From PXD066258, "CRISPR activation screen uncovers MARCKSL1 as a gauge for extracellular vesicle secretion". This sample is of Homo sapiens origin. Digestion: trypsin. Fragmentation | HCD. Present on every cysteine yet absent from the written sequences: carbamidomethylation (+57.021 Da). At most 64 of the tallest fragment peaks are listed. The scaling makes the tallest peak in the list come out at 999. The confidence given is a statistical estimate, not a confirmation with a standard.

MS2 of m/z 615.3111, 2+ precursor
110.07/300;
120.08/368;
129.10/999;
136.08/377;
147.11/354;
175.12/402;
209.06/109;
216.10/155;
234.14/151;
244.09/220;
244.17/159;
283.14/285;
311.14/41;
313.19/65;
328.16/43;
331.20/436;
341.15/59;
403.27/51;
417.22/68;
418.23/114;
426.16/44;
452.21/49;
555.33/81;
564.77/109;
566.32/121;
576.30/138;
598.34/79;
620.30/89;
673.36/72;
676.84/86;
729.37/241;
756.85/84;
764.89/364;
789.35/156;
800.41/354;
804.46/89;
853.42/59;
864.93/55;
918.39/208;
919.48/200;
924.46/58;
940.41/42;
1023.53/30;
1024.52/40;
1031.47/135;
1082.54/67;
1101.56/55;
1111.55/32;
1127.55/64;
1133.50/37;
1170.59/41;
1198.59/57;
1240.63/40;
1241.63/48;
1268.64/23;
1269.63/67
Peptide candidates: {"FYDSNTVKQK": "high, 99%"}
Mods: none
Elemental formula: C55H84N14O18
Monoisotopic mass: 1228.6088 Da
Mass error: -0.9 ppm
Cleavages seen: 5 of 9
Residues the ladder does not order: S4-V7, K8-Q9
Assigned peaks: 147.11 y1; 403.27 y3; 804.46 y7; 919.48 y8; 1082.54 y9; 311.14 b2; 426.16 b3; 129.10 y1-H2O; 283.14 a2; 120.08 Imm-F; 136.08 Imm-Y